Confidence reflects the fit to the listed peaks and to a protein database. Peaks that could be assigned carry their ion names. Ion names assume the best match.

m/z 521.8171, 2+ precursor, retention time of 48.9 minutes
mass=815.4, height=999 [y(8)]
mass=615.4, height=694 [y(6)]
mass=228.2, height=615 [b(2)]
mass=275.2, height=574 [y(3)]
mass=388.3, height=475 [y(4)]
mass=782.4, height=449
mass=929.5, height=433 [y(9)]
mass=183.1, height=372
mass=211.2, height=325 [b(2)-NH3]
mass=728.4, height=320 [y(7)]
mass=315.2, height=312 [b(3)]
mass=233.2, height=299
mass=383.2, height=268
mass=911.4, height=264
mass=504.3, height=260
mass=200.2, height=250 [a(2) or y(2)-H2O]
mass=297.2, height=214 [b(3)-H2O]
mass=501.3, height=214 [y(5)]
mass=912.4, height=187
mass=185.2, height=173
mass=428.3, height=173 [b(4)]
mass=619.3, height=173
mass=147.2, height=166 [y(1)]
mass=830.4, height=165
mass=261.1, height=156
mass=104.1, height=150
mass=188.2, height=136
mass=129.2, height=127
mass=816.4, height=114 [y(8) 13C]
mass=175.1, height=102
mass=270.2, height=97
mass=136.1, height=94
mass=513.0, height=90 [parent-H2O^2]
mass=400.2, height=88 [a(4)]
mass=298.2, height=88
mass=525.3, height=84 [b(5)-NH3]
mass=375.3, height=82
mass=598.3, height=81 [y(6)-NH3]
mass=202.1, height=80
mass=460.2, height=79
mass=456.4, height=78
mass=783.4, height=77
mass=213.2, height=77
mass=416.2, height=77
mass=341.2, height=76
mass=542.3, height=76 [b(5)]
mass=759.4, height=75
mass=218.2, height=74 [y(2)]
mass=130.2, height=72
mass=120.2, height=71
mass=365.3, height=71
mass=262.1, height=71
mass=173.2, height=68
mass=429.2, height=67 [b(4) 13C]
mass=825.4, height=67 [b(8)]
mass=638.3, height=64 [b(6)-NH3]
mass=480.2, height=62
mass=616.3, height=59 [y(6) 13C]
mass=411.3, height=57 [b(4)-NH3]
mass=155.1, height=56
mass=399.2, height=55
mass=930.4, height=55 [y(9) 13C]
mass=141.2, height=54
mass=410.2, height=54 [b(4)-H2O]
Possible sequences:
1) LNSLNIIGAK (0.99)
Mods: none; Molecular formula: C46H83N13O14; Intensity explained: 58%; Protein: Uncharacterized protein (SPN3US_0160, G5DEQ3); Residues: 73-82; Species: Salmonella phage; Neutral mass: 1041.620 Da; Residues the ladder does not order: none

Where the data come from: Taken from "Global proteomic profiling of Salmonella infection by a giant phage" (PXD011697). Biological source: Salmonella phage SPN3US. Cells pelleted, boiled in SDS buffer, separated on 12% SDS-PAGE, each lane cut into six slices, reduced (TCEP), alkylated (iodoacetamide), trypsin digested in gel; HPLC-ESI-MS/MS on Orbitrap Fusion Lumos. Sample details: material: cells; medium: M9CA medium with glucose. Protease: trypsin. Acquisition instrument: Orbitrap Fusion Lumos. Low-resolution MS/MS; allow 0.5 m/z on fragment masses.